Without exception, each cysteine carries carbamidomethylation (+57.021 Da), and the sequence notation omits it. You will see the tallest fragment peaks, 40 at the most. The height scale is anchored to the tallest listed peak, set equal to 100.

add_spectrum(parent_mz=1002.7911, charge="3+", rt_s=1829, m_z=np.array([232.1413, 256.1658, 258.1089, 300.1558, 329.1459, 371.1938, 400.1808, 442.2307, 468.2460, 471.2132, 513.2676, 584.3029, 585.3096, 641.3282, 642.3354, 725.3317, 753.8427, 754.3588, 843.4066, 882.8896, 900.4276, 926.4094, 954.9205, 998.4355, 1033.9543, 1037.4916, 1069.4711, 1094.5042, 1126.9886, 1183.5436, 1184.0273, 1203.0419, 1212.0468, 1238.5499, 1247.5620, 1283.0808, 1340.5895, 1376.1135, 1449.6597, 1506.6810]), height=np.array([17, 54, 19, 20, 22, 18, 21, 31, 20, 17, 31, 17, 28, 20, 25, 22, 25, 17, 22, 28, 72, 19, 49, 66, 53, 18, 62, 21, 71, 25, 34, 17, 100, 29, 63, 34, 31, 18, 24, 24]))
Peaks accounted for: {"232.1413": "y2 +GR", "585.3096": "y7", "642.3354": "y8 +G", "843.4066": "y11 +GGS", "900.4276": "y12 +G", "1037.4916": "y13 +H", "1094.5042": "y14 +G", "1238.5499": "y16 +GS", "1449.6597": "y19 +PGG", "725.3317": "y19 2+", "1506.6810": "y20 +G", "753.8427": "y20 2+", "882.8896": "y24 2+", "926.4094": "y25 2+ +S", "954.9205": "y26 2+ +G", "998.4355": "y27 2+ +S", "1033.9543": "y28 2+ +A", "1069.4711": "y29 2+ +A", "1126.9886": "y30 2+ +D", "1183.5436": "y31 2+ +L", "1212.0468": "y32 2+ +G", "1247.5620": "y33 2+ +A", "1283.0808": "y34 2+ +A", "1340.5895": "y35 2+ +D", "1376.1135": "y36 2+ +A", "256.1658": "b3 +AAL", "442.2307": "b5 +AD", "513.2676": "b6 +A", "584.3029": "b7 +A", "641.3282": "b8 +G", "1203.0419": "y32-H2O 2+", "258.1089": "internal-ADA", "300.1558": "internal-LAD", "329.1459": "internal-ADAA", "371.1938": "internal-ALAD"}
Interpretation: AALADAAGLDAASGSGGGSGPGGGSGHGGGSGPGGAAGR
Reliability: 99%
Mass error: -1.9 ppm
Source protein: Serine-threonine protein kinase (AfsK-like) (FRAAL1820, Q0RPR0)
Residues: 271-309

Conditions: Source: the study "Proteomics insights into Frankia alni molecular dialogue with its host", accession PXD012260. The sample was prepared from Frankia alni ACN14a. Recorded for this sample: strain: ACN14a. Digestion of the proteins employed trypsin. The instrument was Q Exactive.